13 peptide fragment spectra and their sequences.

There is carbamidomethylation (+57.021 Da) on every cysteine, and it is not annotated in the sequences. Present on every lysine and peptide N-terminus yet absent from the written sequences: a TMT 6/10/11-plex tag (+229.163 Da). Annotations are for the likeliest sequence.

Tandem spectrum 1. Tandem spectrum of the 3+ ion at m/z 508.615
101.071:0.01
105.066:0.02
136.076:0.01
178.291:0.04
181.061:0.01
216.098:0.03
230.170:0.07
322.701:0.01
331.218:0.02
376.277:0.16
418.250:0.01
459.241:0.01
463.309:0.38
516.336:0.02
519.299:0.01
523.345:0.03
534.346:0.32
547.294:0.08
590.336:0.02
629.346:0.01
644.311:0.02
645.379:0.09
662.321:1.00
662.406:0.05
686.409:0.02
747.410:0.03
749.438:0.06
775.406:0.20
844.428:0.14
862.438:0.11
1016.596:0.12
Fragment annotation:
| m/z | ion |
|---|---|
| 376.28 | y1 |
| 463.31 | y2 |
| 534.35 | y3 |
| 662.41 | y4 |
| 749.44 | y5 |
| 331.22 | b1 |
| 418.25 | b2 |
| 547.29 | b3 |
| 662.32 | b4 |
| 775.41 | b5 |
| 862.44 | b6 |
| 516.34 | y3-H2O |
| 645.38 | y4-NH3 |
| 322.70 | y4-H2O^2+ |
| 644.31 | b4-H2O |
| 844.43 | b6-H2O |
| 519.30 | a3 |
| 747.41 | a5 |
| 216.10 | internal SQ |
| 101.07 | immonium Q |
| 230.17 | intact tag |
Candidate: TSEDISQASK, firm
Share of listed intensity explained: 91% | Order taken from the database: none

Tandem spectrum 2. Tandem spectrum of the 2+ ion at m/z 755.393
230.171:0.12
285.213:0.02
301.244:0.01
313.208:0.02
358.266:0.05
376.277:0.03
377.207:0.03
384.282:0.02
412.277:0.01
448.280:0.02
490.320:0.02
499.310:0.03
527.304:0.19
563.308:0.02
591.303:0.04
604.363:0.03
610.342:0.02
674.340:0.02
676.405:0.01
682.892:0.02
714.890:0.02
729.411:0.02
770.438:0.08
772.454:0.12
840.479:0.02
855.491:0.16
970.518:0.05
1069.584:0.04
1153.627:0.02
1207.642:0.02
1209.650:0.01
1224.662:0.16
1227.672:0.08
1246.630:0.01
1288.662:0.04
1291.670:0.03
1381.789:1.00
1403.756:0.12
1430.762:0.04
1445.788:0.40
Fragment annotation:
| m/z | ion |
|---|---|
| 376.28 | y1 |
| 490.32 | y2 |
| 604.36 | y3 |
| 772.45 | y5 |
| 377.21 | b1 |
| 591.30 | b3 |
| 358.27 | y1-H2O |
| 855.49 | y6-CH4SO |
| 970.52 | y7-CH4SO |
| 1069.58 | y8-CH4SO |
| 412.28 | b2-CH4SO |
| 527.30 | b3-CH4SO |
| 674.34 | b4-CH4SO |
| 448.28 | a2 |
| 563.31 | a3 |
| 230.17 | intact tag |
Candidate: M[+15.9949]VDM[+15.9949]PANNK, good
Share of listed intensity explained: 30% | Order taken from the database: V2-D3, P5-A6

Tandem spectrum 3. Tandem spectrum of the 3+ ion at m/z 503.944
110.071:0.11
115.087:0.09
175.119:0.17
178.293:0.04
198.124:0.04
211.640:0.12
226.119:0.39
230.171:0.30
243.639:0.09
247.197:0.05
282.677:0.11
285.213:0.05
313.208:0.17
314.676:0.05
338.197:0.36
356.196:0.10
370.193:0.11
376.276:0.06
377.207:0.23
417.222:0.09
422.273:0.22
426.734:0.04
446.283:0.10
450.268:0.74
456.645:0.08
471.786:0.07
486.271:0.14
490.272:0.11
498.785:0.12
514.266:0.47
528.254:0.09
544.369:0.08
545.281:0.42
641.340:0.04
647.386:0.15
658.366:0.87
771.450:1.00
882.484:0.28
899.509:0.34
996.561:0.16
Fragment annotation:
| m/z | ion |
|---|---|
| 175.12 | y1 |
| 417.22 | y3 |
| 545.28 | y4 |
| 658.37 | y5 |
| 771.45 | y6 |
| 899.51 | y7 |
| 996.56 | y8 |
| 498.79 | y8^2+ |
| 377.21 | b1 |
| 514.27 | b2 |
| 370.19 | b4^2+ |
| 426.73 | b5^2+ |
| 528.25 | y4-NH3 |
| 641.34 | y5-NH3 |
| 882.48 | y7-NH3 |
| 490.27 | y8-NH3^2+ |
| 450.27 | b2-CH4SO |
| 486.27 | a2 |
| 198.12 | internal PQ-CO |
| 226.12 | internal PQ |
| 110.07 | immonium H |
| 230.17 | intact tag |
Candidate: M[+15.9949]HPQIIQQNR, firm
Share of listed intensity explained: 76% | Order taken from the database: Q8-N9

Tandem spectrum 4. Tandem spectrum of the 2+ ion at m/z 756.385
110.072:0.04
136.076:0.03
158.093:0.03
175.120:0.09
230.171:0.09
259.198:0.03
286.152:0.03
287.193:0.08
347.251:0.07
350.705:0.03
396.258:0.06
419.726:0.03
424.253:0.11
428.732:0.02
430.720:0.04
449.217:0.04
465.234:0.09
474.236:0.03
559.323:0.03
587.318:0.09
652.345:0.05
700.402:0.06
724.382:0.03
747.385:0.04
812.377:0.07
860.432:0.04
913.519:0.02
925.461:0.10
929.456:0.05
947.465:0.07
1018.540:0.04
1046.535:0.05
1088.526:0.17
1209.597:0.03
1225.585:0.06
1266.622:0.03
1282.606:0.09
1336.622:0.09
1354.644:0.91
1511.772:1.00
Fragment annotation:
| m/z | ion |
|---|---|
| 175.12 | y1 |
| 652.35 | y6 |
| 812.38 | y7 |
| 925.46 | y8 |
| 1088.53 | y9 |
| 1225.59 | y10 |
| 287.19 | b1 |
| 424.25 | b2 |
| 587.32 | b3 |
| 700.40 | b4 |
| 860.43 | b5 |
| 430.72 | b5^2+ |
| 947.47 | b6 |
| 474.24 | b6^2+ |
| 1046.54 | b7 |
| 1209.60 | b8 |
| 1266.62 | b9 |
| 158.09 | y1-NH3 |
| 286.15 | y3-NH3 |
| 449.22 | y4-NH3 |
| 929.46 | b6-H2O |
| 465.23 | b6-H2O^2+ |
| 259.20 | a1 |
| 396.26 | a2 |
| 559.32 | a3 |
| 1018.54 | a7 |
| 747.39 | precursor-H2O^2+ |
| 1511.77 | precursor |
| 110.07 | immonium H |
| 136.08 | immonium Y |
| 230.17 | intact tag |
Candidate: GHYLCSVYGAR, firm
Share of listed intensity explained: 68% | Order taken from the database: none

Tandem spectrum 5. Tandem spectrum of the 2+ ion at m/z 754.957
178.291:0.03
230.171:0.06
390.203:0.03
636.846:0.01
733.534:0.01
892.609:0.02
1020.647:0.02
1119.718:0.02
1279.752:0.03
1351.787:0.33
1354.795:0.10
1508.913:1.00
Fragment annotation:
| m/z | ion |
|---|---|
| 733.53 | y2 |
| 1020.65 | y5 |
| 1119.72 | y6 |
| 390.20 | b1 |
| 1508.91 | precursor |
| 230.17 | intact tag |
Candidate: CVESAKK, good
Share of listed intensity explained: 69% | Order taken from the database: E3-A5

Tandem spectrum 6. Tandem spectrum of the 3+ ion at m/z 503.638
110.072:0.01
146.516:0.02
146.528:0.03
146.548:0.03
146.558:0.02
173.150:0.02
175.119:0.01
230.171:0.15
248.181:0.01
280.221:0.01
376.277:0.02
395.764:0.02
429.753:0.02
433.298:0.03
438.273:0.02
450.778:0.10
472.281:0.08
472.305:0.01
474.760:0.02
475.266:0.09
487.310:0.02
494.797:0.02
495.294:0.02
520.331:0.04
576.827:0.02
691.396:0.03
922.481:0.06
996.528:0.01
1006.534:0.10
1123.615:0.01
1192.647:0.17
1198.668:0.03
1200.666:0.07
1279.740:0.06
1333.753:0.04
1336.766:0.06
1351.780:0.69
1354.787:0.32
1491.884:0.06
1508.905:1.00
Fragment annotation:
| m/z | ion |
|---|---|
| 376.28 | y1 |
| 433.30 | y2 |
| 520.33 | y3 |
| 691.40 | y5 |
| 922.48 | y8 |
| 438.27 | b5^2+ |
| 495.29 | b6^2+ |
| 1508.91 | precursor |
| 230.17 | intact tag |
Candidate: KSGSGNSGK, good
Share of listed intensity explained: 39% | Order taken from the database: S2-S4

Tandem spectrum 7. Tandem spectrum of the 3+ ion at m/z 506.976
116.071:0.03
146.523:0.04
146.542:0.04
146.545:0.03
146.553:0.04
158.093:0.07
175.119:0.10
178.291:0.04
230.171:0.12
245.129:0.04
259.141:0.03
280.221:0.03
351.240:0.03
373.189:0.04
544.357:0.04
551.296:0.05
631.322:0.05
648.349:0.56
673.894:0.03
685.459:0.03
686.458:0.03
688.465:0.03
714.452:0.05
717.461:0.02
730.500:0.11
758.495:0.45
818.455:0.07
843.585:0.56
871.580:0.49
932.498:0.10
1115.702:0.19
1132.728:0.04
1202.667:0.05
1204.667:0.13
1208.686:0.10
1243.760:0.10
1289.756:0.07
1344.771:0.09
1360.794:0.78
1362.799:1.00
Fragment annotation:
| m/z | ion |
|---|---|
| 175.12 | y1 |
| 551.30 | y4 |
| 648.35 | y5 |
| 818.46 | y7 |
| 932.50 | y8 |
| 351.24 | b2^2+ |
| 758.50 | b3 |
| 871.58 | b4 |
| 1115.70 | b6 |
| 1243.76 | b7 |
| 158.09 | y1-NH3 |
| 259.14 | y2-NH3 |
| 631.32 | y5-NH3 |
| 730.50 | a3 |
| 843.59 | a4 |
| 245.13 | internal PF |
| 373.19 | internal PFQ |
| 230.17 | intact tag |
Candidate: KNGIPFQTR, firm
Share of listed intensity explained: 53% | Order taken from the database: none

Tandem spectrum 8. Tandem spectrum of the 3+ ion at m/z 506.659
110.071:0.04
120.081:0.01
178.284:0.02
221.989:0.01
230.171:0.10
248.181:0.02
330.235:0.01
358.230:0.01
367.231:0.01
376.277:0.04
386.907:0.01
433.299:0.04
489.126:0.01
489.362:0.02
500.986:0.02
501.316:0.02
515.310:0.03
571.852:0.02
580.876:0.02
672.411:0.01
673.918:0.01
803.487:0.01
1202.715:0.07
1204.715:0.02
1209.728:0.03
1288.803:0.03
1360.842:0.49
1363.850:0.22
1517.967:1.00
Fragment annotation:
| m/z | ion |
|---|---|
| 376.28 | y1 |
| 489.36 | y2 |
| 803.49 | y5 |
| 580.88 | y6^2+ |
| 358.23 | b1 |
| 515.31 | b5^2+ |
| 571.85 | b6^2+ |
| 330.24 | a1 |
| 500.99 | precursor-NH3^3+ |
| 1517.97 | precursor |
| 230.17 | intact tag |
| 501.32 | precursor-NH3^3+ 13C |
Candidate: QKGQEIK, good
Share of listed intensity explained: 55% | Order taken from the database: G3-E5

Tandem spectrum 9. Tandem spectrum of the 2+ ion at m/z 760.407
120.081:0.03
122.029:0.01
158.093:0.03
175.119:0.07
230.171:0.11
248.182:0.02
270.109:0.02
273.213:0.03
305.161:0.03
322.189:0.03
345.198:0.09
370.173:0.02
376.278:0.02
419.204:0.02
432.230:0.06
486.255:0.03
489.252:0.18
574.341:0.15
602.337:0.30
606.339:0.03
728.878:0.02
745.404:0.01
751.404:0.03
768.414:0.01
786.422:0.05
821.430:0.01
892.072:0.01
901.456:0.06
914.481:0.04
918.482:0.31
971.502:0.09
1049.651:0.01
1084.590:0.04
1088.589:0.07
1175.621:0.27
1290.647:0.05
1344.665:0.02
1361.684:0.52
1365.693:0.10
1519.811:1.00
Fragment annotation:
| m/z | ion |
|---|---|
| 175.12 | y1 |
| 322.19 | y2 |
| 606.34 | y5 |
| 821.43 | y7 |
| 918.48 | y8 |
| 1088.59 | y10 |
| 1175.62 | y11 |
| 345.20 | b1 |
| 432.23 | b2 |
| 489.25 | b3 |
| 602.34 | b4 |
| 786.42 | b6 |
| 914.48 | b7 |
| 971.50 | b8 |
| 1084.59 | b9 |
| 158.09 | y1-NH3 |
| 305.16 | y2-NH3 |
| 419.20 | y3-NH3 |
| 901.46 | y8-NH3 |
| 768.41 | b6-H2O |
| 574.34 | a4 |
| 751.40 | precursor-H2O^2+ |
| 1519.81 | precursor |
| 370.17 | internal PSQG |
| 120.08 | immonium F |
| 230.17 | intact tag |
Candidate: DSGLPSQGLNFR, firm
Share of listed intensity explained: 78% | Order taken from the database: none

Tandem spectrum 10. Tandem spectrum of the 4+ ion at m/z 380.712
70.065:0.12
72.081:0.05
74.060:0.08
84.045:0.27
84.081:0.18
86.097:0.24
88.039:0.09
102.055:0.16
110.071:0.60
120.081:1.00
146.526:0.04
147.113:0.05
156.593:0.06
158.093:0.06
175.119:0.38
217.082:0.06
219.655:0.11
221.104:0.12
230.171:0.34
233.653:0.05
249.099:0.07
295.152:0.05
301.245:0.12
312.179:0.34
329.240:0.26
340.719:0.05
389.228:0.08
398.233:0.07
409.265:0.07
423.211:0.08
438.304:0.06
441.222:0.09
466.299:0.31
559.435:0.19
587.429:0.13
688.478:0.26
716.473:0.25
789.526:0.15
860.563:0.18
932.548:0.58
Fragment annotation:
| m/z | ion |
|---|---|
| 175.12 | y1 |
| 312.18 | y2 |
| 156.59 | y2^2+ |
| 441.22 | y3 |
| 587.43 | b1 |
| 716.47 | b2 |
| 409.27 | b3^2+ |
| 932.55 | b4 |
| 158.09 | y1-NH3 |
| 295.15 | y2-NH3 |
| 423.21 | y3-H2O |
| 559.44 | a1 |
| 688.48 | a2 |
| 789.53 | a3 |
| 217.08 | internal TD |
| 74.06 | immonium T |
| 84.05 | immonium E-H2O |
| 88.04 | immonium D |
| 102.06 | immonium E |
| 110.07 | immonium H |
| 120.08 | immonium F |
| 230.17 | intact tag |
Candidate: KETDFEHR, firm
Share of listed intensity explained: 71% | Order taken from the database: none

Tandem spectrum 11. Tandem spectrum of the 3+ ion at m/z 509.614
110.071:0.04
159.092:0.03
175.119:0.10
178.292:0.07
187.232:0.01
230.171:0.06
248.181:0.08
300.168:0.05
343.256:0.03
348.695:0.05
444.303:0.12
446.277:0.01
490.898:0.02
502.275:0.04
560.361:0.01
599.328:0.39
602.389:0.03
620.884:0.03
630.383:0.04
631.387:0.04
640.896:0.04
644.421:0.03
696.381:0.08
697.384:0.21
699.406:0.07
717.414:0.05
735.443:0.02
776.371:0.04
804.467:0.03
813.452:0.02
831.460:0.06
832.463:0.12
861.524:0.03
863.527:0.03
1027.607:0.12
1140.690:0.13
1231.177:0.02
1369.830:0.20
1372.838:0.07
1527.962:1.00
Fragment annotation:
| m/z | ion |
|---|---|
| 175.12 | y1 |
| 502.28 | y5 |
| 599.33 | y6 |
| 300.17 | y6^2+ |
| 696.38 | y7 |
| 348.70 | y7^2+ |
| 343.26 | b1 |
| 444.30 | b2 |
| 630.38 | b3 |
| 717.41 | b4 |
| 831.46 | b5 |
| 699.41 | b4-H2O |
| 813.45 | b5-H2O |
| 602.39 | a3 |
| 159.09 | immonium W |
| 230.17 | intact tag |
Candidate: ITWSNPPAQGAR, firm
Share of listed intensity explained: 34% | Order taken from the database: A8-A11

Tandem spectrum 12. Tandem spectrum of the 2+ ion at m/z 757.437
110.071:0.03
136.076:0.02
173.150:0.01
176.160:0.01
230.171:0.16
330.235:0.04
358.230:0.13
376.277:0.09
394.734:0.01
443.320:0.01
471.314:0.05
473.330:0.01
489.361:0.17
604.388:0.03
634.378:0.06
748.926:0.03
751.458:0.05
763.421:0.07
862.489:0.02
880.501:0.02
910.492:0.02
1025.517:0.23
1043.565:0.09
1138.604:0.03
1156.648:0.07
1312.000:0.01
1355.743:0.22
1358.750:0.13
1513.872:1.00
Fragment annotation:
| m/z | ion |
|---|---|
| 376.28 | y1 |
| 489.36 | y2 |
| 604.39 | y3 |
| 751.46 | y4 |
| 880.50 | y5 |
| 1043.57 | y6 |
| 1156.65 | y7 |
| 358.23 | b1 |
| 471.31 | b2 |
| 634.38 | b3 |
| 763.42 | b4 |
| 910.49 | b5 |
| 1025.52 | b6 |
| 1138.60 | b7 |
| 862.49 | y5-H2O |
| 330.24 | a1 |
| 443.32 | a2 |
| 748.93 | precursor-NH3^2+ |
| 1513.87 | precursor |
| 136.08 | immonium Y |
| 230.17 | intact tag |
Candidate: QLYEFDIK, firm
Share of listed intensity explained: 84% | Order taken from the database: none

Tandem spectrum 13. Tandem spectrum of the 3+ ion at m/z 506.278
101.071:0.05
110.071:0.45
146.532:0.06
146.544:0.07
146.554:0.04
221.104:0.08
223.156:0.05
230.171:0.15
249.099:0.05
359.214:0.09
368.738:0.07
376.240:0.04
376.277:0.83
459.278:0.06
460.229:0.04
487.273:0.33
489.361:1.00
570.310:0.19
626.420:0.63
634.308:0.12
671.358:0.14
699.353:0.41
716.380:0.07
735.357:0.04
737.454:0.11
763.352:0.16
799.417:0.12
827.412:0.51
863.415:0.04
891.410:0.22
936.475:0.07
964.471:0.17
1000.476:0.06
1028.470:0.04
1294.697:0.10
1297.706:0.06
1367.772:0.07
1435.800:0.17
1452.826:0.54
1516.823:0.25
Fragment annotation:
| m/z | ion |
|---|---|
| 376.28 | y1 |
| 489.36 | y2 |
| 626.42 | y3 |
| 359.21 | b1 |
| 487.27 | b2 |
| 634.31 | b3 |
| 763.35 | b4 |
| 891.41 | b5 |
| 1028.47 | b6 |
| 737.45 | y4-NH3 |
| 570.31 | b3-CH4SO |
| 699.35 | b4-CH4SO |
| 827.41 | b5-CH4SO |
| 964.47 | b6-CH4SO |
| 459.28 | a2 |
| 735.36 | a4 |
| 863.42 | a5 |
| 1000.48 | a6 |
| 1516.82 | precursor |
| 101.07 | immonium Q |
| 110.07 | immonium H |
| 230.17 | intact tag |
Candidate: EQM[+15.9949]EQHLK, firm
Share of listed intensity explained: 76% | Order taken from the database: none

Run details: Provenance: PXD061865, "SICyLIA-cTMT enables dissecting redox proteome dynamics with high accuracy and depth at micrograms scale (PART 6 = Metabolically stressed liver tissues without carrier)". organism=Mus musculus. This study develops SICyLIA-TMT, which labels reduced and reversibly oxidized cysteines with light and heavy iodoacetamide and multiplexes samples with TMT, to quantify cysteine oxidation and protein levels together. This part measures liver tissue from leptin-deficient obese ob/ob mice and lean wild-type mice without a carrier channel, with all samples mixed in one TMT set. Liver lysed in SDS buffer with light IAA; reversible oxidations reduced with DTT and alkylated with heavy IAA; TCA precipitation, Lys-C/trypsin digestion, TMT labelling, high-pH reverse-phase fractionation, nano-LC-MS/MS on Orbitrap Fusion Lumos; MaxQuant. Experimental condition: strain: C57BL/6J background; material: liver; tmt channels: wild type and ob/ob mouse livers. The protein sample was treated with trypsin for digestion. Instrument for these spectra: Orbitrap Fusion Lumos. Where isotope peaks gave a fragment's charge, it was converted to its singly charged m/z.